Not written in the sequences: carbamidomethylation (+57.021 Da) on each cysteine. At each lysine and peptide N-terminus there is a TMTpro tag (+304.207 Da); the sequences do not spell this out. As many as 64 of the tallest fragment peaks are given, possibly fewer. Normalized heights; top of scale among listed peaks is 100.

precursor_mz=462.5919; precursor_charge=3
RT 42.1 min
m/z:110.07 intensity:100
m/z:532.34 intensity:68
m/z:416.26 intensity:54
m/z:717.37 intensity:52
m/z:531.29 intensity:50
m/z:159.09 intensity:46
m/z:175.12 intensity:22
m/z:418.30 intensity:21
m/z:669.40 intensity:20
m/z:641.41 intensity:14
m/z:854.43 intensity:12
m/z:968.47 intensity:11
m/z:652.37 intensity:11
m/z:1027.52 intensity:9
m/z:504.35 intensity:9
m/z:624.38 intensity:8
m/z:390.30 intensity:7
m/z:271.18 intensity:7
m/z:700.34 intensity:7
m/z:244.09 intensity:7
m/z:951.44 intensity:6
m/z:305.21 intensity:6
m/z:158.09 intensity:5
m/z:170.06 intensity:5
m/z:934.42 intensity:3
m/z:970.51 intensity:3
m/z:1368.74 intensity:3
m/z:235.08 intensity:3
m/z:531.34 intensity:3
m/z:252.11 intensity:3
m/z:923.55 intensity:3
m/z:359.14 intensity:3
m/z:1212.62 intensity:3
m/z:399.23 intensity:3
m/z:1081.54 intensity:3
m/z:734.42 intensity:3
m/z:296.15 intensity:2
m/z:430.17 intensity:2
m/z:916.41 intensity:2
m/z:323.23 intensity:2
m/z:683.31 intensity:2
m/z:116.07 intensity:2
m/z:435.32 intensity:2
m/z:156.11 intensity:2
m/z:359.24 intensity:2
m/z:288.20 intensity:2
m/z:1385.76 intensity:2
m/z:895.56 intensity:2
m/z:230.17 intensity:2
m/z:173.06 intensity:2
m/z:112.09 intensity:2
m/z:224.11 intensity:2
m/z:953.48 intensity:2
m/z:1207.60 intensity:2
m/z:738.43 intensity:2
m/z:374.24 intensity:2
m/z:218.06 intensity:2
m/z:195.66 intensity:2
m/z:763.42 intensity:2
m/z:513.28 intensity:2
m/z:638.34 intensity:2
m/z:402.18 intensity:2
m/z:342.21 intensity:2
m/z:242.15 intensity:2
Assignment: INHWDGAIR - very high
Elemental formula: C56[13C]7H97N17[15N]2O16
Intensity explained: 90%
Bonds covered: 8 of 8
Precursor neutral mass: 1384.754 Da
Order not shown by the fragments: none
Annotation: 110.07 (imm H); 112.09 (imm R-NH3); 158.09 (y_1-NH3); 159.09 (imm W); 173.06 (DG internal); 175.12 (y_1); 224.11 (NH-CO internal); 242.15 (GAI internal); 244.09 (DGA internal); 252.11 (NH internal); 271.18 (y_2-NH3); 288.20 (y_2); 305.21 (cleaved tag); 342.21 (y_3-NH3); 359.14 (WDG internal); 359.24 (y_3); 390.30 (a_1); 399.23 (y_4-NH3); 416.26 (y_4); 418.30 (b_1); 430.17 (WDGA internal); 504.35 (a_2); 513.28 (y_5-H2O); 531.29 (y_5); 532.34 (b_2); 641.41 (a_3); 652.37 (b_3-NH3); 669.40 (b_3); 700.34 (y_6-NH3); 717.37 (y_6); 854.43 (y_7); 951.44 (y_8-NH3); 953.48 (b_5-NH3); 968.47 (y_8); 970.51 (b_5); 1027.52 (b_6); 1081.54 (b_7-NH3); 1385.76 (precursor)

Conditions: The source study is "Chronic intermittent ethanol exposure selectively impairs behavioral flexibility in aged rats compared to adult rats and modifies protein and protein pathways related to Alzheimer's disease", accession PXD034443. The specimen is from Rattus norvegicus. Sample details: material: hippocampus; time: aged (70 weeks old at start); tmt mix: ethanol gavage and water gavage rats; fraction: 4. Enzyme used for proteolysis: trypsin. Run on Q Exactive HF.